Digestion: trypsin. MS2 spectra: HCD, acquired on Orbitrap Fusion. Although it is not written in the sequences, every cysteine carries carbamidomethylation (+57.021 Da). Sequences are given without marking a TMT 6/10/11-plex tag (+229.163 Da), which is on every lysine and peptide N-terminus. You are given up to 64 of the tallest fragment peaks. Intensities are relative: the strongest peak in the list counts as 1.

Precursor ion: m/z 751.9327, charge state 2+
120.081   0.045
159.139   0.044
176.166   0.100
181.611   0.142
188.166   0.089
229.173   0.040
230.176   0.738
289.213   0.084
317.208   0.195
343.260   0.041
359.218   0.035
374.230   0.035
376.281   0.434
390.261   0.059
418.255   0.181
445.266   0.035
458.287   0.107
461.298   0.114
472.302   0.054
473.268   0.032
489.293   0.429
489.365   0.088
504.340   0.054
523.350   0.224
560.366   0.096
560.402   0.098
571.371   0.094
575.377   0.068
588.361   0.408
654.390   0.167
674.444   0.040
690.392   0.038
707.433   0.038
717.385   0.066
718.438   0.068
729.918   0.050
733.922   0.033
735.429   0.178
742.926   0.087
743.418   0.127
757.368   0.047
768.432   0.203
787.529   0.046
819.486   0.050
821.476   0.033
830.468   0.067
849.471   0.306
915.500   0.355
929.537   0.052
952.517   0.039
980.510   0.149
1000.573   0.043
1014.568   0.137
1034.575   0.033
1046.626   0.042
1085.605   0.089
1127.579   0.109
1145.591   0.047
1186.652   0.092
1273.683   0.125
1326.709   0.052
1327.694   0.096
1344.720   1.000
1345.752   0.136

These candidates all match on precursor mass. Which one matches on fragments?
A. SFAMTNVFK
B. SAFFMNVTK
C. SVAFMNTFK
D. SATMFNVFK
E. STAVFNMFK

It is E, STAVFNMFK. Matched fragment ions of the b and y series: 6 for A, 5 for B, 6 for C, 8 for D and 16 for E.

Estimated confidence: firm, 99%
Peak labels: y1 at 376.281, b3 at 489.293, b4 at 588.361, y5 at 915.500, b6 at 849.471, y2 at 523.350, y4 at 768.432, b1 at 317.208, b2 at 418.255, b5 at 735.429, y3 at 654.390, b7 at 980.510, y6 at 1014.568, precursor-NH3^2 at 743.418, a3 at 461.298, b8 at 1127.579, a4 at 560.366, y8 at 1186.652, y7 at 1085.605, precursor-H2O^2 at 742.926, a1 at 289.213, a2 at 390.261, imm(F) at 120.081, a7 at 952.517, a5 at 707.433, a6 at 821.476